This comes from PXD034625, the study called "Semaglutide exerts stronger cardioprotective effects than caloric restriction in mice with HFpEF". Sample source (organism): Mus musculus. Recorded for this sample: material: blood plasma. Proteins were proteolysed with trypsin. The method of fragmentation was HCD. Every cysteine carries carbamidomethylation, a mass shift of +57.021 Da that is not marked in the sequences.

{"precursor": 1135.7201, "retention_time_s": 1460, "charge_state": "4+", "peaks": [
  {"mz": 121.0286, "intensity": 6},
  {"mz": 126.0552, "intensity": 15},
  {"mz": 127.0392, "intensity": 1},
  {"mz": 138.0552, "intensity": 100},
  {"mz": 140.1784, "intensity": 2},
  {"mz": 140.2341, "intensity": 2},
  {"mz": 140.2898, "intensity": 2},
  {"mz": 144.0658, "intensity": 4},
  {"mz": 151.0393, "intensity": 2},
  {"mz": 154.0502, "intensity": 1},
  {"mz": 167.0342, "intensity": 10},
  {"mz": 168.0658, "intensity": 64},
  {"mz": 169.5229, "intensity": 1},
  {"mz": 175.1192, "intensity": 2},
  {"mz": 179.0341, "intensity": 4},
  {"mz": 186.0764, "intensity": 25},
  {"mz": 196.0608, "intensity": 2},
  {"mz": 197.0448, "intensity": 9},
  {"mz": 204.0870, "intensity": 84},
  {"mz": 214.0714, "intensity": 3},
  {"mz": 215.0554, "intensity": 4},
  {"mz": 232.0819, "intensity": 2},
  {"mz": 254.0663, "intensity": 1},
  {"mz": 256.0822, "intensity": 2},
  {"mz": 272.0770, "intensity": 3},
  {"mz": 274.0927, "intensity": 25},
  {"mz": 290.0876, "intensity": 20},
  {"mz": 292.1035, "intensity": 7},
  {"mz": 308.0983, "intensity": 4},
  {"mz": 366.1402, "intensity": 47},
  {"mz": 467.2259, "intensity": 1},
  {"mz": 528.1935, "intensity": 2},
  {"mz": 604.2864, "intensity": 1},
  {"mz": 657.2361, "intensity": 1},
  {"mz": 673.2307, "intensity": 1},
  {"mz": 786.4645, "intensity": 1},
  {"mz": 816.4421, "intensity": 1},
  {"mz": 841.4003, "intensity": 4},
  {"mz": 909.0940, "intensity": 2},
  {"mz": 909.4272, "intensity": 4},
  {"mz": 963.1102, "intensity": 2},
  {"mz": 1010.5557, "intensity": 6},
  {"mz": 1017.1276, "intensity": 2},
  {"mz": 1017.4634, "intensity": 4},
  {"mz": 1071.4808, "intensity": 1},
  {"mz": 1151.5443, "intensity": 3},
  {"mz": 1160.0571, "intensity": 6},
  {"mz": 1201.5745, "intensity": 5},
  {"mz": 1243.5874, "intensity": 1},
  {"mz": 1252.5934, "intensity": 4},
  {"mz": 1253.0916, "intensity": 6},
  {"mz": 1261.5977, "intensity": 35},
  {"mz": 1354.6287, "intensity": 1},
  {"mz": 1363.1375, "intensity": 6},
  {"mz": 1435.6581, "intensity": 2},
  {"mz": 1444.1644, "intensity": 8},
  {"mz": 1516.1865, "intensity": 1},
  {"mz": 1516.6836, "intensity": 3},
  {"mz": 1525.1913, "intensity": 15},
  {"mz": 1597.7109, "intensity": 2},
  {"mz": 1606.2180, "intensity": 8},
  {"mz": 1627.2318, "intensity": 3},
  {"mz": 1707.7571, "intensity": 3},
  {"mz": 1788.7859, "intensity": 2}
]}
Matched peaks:
175.12 y1 +R
786.46 y6
1010.56 y8 +HS
467.23 b4
604.29 b5 +H
138.06 HexNAc fragment
144.07 HexNAc fragment
168.07 HexNAc-2H2O
186.08 HexNAc-H2O
204.09 HexNAc
274.09 NeuAc-H2O
290.09 NeuGc-H2O
292.10 NeuAc
308.10 NeuGc
366.14 HexHexNAc
528.19 Hex2HexNAc
657.24 HexHexNAcNeuAc
841.40 Y1 3+
909.09 Y2 3+
963.11 Y3 3+
1017.13 Y4 3+
1160.06 Y0 2+
1261.60 Y1 2+
1363.14 Y2 2+
1444.16 Y3 2+
1525.19 Y4 2+
1606.22 Y5 2+
909.43 Y2 3+ M+1
1017.46 Y4 3+ M+1
Suggested sequence: HSIEHFNN(+2220.77)NTDHSHLFTLR
Confidence in the match: strong
Next best: -
Mods: an N-glycan of composition HexNAc4Hex5NeuAc1NeuGc1 on N8
Molecular formula: C185H283N39O93
Calculated mass: 4538.8614 Da
Error: -2.2 ppm
Intensity explained: 81%
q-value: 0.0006
Source protein: Kininogen-1 (Kng1, O08677)